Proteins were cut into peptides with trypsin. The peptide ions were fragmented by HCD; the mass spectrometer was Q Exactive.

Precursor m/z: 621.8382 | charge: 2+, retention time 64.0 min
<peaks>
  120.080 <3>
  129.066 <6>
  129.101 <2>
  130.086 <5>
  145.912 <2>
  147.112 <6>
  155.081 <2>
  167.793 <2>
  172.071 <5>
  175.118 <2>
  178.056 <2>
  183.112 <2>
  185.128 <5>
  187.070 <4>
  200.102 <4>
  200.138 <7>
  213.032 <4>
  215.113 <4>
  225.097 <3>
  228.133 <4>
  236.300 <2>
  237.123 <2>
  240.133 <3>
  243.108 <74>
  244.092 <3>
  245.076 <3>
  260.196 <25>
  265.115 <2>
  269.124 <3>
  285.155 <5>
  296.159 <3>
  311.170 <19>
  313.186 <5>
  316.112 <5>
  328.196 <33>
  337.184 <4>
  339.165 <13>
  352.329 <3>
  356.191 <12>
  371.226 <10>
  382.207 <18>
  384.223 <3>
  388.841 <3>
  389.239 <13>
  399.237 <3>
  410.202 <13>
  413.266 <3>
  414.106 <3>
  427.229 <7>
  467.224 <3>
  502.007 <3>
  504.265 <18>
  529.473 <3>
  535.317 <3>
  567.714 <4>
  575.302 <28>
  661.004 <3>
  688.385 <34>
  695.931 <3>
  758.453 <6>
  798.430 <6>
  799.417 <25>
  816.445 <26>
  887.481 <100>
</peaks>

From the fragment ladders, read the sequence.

Precursor m/z = 621.8382, charge = 2+, neutral mass = 1241.662 Da.

y series, C-terminal residue first, counted from water plus a proton (19.018):
y1 147.112: +128.094 = K
y2 260.196: +113.084 = L/I
y3 389.239: +129.043 = E
y4 504.265: +115.026 = D
y5 575.302: +71.037 = A
y6 688.385: +113.083 = L/I
y7 816.445: +128.060 = Q
y8 887.481: +71.036 = A
From the last y ion to the intact peptide (MH+): 355.19 = a stretch of undetermined residues

b ladder as read from the N-terminus, with a proton (1.007) as the base:
b ion 129.066: +128.059 = maybe Q, or A + G; order not shown
b ion 243.108: +114.042 = N
b ion 356.191: +113.083 = L/I
b ion 427.229: +71.038 = A

Combined: <gap 128.059>NLAQLADELK. These steps give only the mass of each gap. L = Leu or Ile.

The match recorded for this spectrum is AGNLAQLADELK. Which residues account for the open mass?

128.059 Da is AG, whose residues add up to 128.059.
Whole peptide: calculated 1241.662 Da, measured 1241.662.

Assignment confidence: very high
Labelled peaks:
mz,ion
147.11,y1
260.20,y2
389.24,y3
504.27,y4
575.30,y5
688.39,y6
816.45,y7
887.48,y8
129.07,b2
243.11,b3
356.19,b4
427.23,b5
129.10,y1-H2O
130.09,y1-NH3
371.23,y3-H2O
798.43,y7-H2O
799.42,y7-NH3
225.10,b3-H2O
339.17,b4-NH3
410.20,b5-NH3
215.11,a3
328.20,a4
399.24,a5
172.07,internal GN
185.13,internal LA
187.07,internal AD
200.10,internal AQ
200.14,internal NL-CO
228.13,internal NL
245.08,internal DE
285.16,internal GNL
313.19,internal LAQ
316.11,internal ADE
384.22,internal AQLA